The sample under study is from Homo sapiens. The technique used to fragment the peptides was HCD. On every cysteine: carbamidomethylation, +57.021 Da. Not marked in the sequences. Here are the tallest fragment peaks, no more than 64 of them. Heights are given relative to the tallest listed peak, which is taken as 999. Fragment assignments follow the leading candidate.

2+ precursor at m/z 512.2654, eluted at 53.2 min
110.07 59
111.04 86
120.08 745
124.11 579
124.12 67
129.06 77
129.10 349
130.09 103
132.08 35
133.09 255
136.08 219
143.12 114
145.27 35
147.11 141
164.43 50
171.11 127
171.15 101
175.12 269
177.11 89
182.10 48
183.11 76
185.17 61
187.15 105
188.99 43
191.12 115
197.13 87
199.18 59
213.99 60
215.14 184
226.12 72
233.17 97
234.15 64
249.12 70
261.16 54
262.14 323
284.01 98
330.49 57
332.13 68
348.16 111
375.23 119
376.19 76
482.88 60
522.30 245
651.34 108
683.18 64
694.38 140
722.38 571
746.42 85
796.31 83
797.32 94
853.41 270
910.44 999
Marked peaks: 147.11 is y1 +K | 262.14 is y2 +D | 375.23 is y3 +L | 522.30 is y4 +F | 651.34 is y5 +E | 722.38 is y6 +A | 853.41 is y7 +M | 910.44 is y8 +G | 171.11 is b2 +IG | 129.10 is y1-H2O | 130.09 is y1-NH3 | 143.12 is a2 | 233.17 is internal FL-CO | 261.16 is internal FL | 332.13 is internal MAE | 348.16 is internal AEF | 376.19 is internal FLD | 120.08 is Imm-F
Potential peptides:
#1 IGMAEFLDK (confidence 0.99)
Modified residues: none
Mass error: +5.4 ppm
Cleavages seen: 8 of 8
Source protein: Squalene synthase (FDFT1, P37268)
Residues: 152-160
Order not fixed by the main ion series: none